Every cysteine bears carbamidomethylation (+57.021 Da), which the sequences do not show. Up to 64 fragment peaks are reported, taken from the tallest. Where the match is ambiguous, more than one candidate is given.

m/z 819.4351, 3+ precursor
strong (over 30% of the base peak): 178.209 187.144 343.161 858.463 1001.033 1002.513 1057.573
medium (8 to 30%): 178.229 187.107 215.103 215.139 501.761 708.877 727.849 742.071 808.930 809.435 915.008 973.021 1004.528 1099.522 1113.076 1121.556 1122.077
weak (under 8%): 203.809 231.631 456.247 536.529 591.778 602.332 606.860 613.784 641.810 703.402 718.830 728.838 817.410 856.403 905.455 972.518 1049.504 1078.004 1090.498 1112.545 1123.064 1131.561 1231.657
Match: DVQIGDIVTVGECRPLSK[GG]TVR [probable, 90%]
Modifications: a diglycine remnant of ubiquitin on K18; Mass error: -0.7 ppm; Cleavages seen: 8 of 20; Organism: Homo sapiens; Measured neutral mass: 2455.283 Da; Residues the ladder does not order: D1-V2, T9-V10, G11-R21
Ions assigned: 708.877 y11(2+) | 808.930 y13(2+) | 858.463 y14(2+) | 915.008 y15(2+) | 972.518 y16(2+) | 1001.033 y17(2+) | 1057.573 y18(2+) | 215.103 b2 | 343.161 b3 | 456.247 b4 | 187.107 a2 | 809.435 y13(2+) M+1 | 973.021 y16(2+) M+1

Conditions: This one is from Homo sapiens. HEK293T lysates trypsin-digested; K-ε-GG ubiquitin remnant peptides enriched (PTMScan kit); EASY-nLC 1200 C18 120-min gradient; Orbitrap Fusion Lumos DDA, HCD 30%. Recorded for this sample: strain: HEK293T; material: cells; genotype: mysterin RING finger and RZ finger mutant (H4014N/H4509A) overexpression; extract: K-ε-GG ubiquitin remnant peptide enrichment. Digestion was done with trypsin. How were the spectra acquired? On Orbitrap Fusion Lumos, using HCD.